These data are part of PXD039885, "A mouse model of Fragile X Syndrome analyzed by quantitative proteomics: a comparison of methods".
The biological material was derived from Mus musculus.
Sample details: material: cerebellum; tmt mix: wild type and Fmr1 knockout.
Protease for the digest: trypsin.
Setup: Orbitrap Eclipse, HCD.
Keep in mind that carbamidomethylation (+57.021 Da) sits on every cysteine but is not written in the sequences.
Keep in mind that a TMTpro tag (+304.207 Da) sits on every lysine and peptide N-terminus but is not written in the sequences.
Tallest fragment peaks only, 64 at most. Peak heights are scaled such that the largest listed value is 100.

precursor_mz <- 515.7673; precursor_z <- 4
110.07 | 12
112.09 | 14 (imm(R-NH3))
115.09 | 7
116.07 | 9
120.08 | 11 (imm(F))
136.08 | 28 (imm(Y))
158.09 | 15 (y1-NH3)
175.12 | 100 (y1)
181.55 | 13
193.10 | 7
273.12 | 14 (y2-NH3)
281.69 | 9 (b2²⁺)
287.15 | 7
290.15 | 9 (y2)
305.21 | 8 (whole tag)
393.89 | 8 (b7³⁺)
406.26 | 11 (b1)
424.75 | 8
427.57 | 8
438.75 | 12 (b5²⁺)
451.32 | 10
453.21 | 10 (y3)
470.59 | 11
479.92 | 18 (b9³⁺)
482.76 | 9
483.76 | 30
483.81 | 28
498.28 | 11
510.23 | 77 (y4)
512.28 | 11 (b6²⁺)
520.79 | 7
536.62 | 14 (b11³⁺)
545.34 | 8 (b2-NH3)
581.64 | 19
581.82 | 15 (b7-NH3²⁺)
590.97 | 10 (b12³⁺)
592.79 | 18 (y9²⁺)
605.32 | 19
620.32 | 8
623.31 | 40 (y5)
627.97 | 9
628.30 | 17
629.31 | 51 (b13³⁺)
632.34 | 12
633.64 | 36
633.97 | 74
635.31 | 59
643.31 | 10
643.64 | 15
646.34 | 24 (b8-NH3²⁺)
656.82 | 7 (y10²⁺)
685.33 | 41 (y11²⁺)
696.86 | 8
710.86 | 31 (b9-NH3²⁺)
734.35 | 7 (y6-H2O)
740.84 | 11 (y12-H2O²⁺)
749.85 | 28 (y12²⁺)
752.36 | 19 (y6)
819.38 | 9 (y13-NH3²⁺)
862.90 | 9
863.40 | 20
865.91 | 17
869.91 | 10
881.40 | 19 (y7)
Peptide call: TREGQFREELGYDR
Confidence: 99%
Chemical formula: C82[13C]7H139N25[15N]2O29 | Intensity explained: 58% | Bonds covered: 13 of 13 | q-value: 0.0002 | Protein match: Membrane protein MLC1 (Mlc1, Q8VHK5) | Location: 2-15 | Residues whose order the peaks leave open: none